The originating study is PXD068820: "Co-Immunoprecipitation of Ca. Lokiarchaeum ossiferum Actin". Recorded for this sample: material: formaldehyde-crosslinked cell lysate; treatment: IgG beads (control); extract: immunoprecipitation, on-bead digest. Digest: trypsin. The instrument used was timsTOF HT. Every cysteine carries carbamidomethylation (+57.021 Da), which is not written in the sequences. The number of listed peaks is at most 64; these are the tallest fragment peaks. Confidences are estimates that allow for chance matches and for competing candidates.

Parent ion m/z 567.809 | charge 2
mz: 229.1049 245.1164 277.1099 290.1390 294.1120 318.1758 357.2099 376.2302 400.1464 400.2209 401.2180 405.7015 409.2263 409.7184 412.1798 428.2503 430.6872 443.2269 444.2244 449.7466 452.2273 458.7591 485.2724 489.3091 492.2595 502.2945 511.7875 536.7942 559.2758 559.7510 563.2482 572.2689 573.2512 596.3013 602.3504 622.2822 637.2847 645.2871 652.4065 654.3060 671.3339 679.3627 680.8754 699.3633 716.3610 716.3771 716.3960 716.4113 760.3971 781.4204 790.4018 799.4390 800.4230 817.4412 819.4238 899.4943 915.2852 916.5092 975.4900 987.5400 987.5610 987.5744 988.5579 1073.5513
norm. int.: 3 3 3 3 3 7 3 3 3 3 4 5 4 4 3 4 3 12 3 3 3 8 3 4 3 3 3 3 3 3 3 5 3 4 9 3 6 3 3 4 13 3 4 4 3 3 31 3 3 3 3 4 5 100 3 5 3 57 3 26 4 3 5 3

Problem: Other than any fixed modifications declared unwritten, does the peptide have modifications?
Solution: Negative.

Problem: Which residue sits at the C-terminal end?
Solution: Lysine, K.

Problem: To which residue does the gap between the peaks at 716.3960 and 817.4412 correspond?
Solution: The interval measures 101.0452 and matches threonine (T), residue mass 101.0477.

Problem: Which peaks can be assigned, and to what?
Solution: y5 602.35, y6 +N 716.40, y7 +T 817.44, y7^2 409.23, y8 +V 916.51, y8^2 458.76, y9 +A 987.54, b7 760.40, y3-H2O 357.21, y6-NH3 699.36, y7-H2O 799.44, y7-NH3 800.42, y7-H2O^2 400.22, y8-NH3 899.49, y8-H2O^2 449.75, y9-H2O^2 485.27, b4-H2O 401.22, int(TNNL) 443.23

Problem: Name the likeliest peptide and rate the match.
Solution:
  FAVTNNLEVK (0.99)